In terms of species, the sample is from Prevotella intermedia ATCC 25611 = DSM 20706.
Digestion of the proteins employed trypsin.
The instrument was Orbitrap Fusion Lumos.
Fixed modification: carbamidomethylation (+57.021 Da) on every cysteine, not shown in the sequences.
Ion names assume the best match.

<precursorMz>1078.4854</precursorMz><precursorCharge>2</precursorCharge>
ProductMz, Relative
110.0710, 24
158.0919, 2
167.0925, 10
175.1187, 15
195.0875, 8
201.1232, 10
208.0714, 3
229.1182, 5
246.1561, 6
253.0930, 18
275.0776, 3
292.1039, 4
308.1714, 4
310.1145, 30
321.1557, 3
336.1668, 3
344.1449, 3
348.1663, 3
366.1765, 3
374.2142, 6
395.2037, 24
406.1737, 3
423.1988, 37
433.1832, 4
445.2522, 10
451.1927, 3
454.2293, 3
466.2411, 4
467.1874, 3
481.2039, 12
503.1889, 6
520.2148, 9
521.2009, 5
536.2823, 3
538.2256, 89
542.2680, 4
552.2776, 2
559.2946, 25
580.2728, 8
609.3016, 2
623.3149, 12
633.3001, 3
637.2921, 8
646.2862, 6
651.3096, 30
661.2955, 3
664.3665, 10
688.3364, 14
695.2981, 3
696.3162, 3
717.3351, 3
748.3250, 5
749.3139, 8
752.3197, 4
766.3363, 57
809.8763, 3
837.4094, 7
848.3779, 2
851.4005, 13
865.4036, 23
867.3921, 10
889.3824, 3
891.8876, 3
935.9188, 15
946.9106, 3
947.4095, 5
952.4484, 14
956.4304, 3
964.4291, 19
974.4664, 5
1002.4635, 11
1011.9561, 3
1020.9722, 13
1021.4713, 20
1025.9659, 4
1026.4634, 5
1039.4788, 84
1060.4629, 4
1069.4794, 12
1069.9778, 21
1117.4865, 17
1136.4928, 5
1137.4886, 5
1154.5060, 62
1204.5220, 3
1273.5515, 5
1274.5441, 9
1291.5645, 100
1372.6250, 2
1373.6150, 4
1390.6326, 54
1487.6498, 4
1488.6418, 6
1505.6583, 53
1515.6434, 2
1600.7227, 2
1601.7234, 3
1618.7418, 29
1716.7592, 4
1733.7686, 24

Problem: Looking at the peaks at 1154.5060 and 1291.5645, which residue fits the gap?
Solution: The spacing comes out at 137.0585. That corresponds to histidine (H), residue mass 137.0589.

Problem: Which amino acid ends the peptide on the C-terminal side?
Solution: R = arginine.

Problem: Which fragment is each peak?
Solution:
110.07  H immonium
158.09  y1-NH3
167.09  int. GH-CO
175.12  y1
195.09  int. GH
201.12  a2
229.12  b2
246.16  y2
253.09  int. HD
308.17  int. IGH
310.11  int. GHD
344.14  int. DID
366.18  int. HDI
374.21  y3
395.20  a4
423.20  b4
445.25  y4
467.19  int. DVHD
481.20  int. HDID
520.21  b5-H2O
538.23  b5
542.27  y5-NH3
559.29  y5
623.31  a6
633.30  b6-H2O
646.29  y11²⁺
651.31  b6
688.34  y6
748.33  b7-H2O
766.34  b7
809.88  y14²⁺
837.41  a8
851.40  y7
865.40  b8
867.39  y15²⁺
891.89  b16²⁺
935.92  y16²⁺
946.91  b17-H2O²⁺
947.41  b17-H2O²⁺ 13C
952.45  y8
964.43  y17²⁺
974.47  a9
1002.46  b9
1020.97  y18²⁺
1021.47  y9-H2O
1039.48  y9
1069.48  parent-H2O²⁺
1069.98  parent-NH3²⁺
1117.49  b10
1136.49  y10-H2O
1137.49  y10-NH3
1154.51  y10
1204.52  b11
1273.55  y11-H2O
1274.54  y11-NH3
1291.56  y11
1372.63  y12-H2O
1373.62  y12-NH3
1390.63  y12
1487.65  y13-H2O
1488.64  y13-NH3
1505.66  y13
1600.72  y14-H2O
1601.72  y14-NH3
1618.74  y14
1716.76  y15-NH3
1733.77  y15

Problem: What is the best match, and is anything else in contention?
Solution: DIGHDIDVHDSTYENAQAR - very high